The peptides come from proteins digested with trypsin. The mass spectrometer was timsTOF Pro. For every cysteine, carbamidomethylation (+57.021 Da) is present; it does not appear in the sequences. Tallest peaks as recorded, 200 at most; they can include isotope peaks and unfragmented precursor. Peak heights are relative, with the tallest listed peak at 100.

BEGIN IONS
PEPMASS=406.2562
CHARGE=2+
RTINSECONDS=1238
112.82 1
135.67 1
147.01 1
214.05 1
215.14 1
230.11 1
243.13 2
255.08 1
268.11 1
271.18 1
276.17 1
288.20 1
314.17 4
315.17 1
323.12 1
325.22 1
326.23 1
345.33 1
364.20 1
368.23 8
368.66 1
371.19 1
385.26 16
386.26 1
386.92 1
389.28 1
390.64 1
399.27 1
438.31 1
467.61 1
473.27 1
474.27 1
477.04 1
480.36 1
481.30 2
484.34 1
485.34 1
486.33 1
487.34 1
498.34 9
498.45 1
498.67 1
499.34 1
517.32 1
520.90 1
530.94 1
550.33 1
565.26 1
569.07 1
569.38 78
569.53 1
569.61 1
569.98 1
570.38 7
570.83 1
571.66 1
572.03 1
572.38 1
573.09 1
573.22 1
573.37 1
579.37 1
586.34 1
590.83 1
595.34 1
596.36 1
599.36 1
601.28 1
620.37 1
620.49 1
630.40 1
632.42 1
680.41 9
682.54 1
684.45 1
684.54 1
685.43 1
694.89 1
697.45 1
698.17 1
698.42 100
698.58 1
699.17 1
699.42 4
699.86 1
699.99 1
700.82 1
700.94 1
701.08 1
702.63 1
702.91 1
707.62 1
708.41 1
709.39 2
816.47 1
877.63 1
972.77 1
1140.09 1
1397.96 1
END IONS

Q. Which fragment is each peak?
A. 288.20 y2, 385.26 y3, 498.34 y4, 569.38 y5, 698.42 y6, 243.13 b2, 314.17 b3, 271.18 y2-NH3, 368.23 y3-NH3, 620.37 b6-NH3, 215.14 a2, 315.17 b3+i, 386.26 y3+i, 499.34 y4+i, 699.42 y6+i

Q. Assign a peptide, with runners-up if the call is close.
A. IQ(+0.98)AIPLR (prob. 99%)

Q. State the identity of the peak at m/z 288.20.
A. m/z 288.20 represents y2, namely the last 2 residues (LR), charge 1+.

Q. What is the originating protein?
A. Guanine nucleotide-binding protein subunit beta (L916_20344, W2HXC8), residues 91 to 97 (not unique: other genes encoding it, 1).

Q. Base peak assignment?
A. The peak at m/z 698.42 is y6: the last 6 residues (QAIPLR), charge 1+.

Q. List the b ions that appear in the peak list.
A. b2 and b3.